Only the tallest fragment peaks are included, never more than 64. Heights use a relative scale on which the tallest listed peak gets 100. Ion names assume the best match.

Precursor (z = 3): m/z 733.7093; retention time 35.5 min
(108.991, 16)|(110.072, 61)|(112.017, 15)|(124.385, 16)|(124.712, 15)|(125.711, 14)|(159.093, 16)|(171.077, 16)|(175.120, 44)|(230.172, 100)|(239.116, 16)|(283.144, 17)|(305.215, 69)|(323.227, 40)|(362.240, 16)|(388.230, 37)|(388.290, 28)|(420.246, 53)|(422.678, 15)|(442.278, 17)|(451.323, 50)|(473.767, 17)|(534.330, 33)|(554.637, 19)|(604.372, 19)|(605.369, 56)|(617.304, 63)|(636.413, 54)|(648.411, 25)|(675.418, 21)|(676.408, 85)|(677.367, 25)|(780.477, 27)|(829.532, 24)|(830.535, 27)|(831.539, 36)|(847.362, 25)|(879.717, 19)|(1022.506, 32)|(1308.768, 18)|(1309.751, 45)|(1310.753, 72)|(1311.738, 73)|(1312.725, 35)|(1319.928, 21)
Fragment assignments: 159.093 = imm(W), 175.120 = y1, 305.215 = intact tag, 362.240 = b1, 388.230 = y3, 617.304 = y5, 677.367 = b3, 847.362 = y7
Assignment: (tmtpro)-GWEWGK(tmtpro)DDNDNVR, 0.90
Modifications: a TMTpro tag on the N-terminus and a TMTpro tag on K6
Molecular formula: C84[13C]14H145N23[15N]4O30
Calculated mass: 2198.1002 Da
Matched intensity: 19%
Protein's organism: Mus musculus
Measured neutral mass: 2198.106 Da
Order taken from the database: W2-E3, W4-K6, N9-D10, N11-V12

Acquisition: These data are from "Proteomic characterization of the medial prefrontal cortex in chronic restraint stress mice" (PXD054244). Sample from Mus musculus. Conditions of this sample: material: medial prefrontal cortex. Digestion enzyme: trypsin. Source instrument: Orbitrap Fusion Lumos.